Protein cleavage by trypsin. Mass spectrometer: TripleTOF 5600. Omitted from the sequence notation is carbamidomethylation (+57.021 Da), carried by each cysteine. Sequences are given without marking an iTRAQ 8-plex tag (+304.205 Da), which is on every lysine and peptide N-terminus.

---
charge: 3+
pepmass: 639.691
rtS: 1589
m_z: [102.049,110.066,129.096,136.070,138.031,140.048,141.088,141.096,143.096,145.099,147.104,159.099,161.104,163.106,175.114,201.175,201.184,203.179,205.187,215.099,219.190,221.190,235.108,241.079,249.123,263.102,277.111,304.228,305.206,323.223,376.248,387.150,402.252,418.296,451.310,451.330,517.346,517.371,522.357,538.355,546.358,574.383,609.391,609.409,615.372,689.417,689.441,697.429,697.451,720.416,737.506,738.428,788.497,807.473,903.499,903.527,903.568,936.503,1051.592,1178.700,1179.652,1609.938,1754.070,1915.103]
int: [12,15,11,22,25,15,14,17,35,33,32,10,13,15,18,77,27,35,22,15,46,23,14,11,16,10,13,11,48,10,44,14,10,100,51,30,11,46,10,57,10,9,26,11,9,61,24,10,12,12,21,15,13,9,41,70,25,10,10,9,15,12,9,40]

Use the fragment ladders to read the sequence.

From precursor m/z 639.691 and charge 3+, the neutral mass comes to 1916.051 Da.

y ladder (C-terminus first), start = water + proton (19.018):
y1 451.310: +432.292 = K(+304.21)
y2 538.355: +87.045 = S
y3 609.391: +71.036 = A
y4 738.428: +129.037 = E
MH+ exceeds the last y ion by 1178.63, corresponding to an unread stretch

b-ion ladder, read starting at the N-terminus, from a single proton (1.007):
b1 418.296: +417.289 = L/I with the terminal +304.21
b2 517.371: +99.075 = V
b3 574.383: +57.012 = G
b4 689.417: +115.034 = D
b5 788.497: +99.080 = V

b 788.497 plus y 738.428 differs from the neutral mass plus two protons by 391.14 = an unread stretch

So far the sequence reads LVGDV(391.14 Da)EASK, with masses in place of the unread parts. I and L are not distinguished.

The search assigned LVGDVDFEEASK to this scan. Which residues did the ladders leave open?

391.14: DFE, 391.138 by calculation
Peptide mass: 1916.035 Da (calculated).

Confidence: secure
Peaks accounted for: 387.150 -> GDVD internal, 418.296 -> b1, 451.310 -> y1, 517.371 -> b2, 538.355 -> y2, 574.383 -> b3, 609.391 -> y3, 689.417 -> b4, 720.416 -> y4-H2O, 738.428 -> y4, 788.497 -> b5, 903.499 -> b6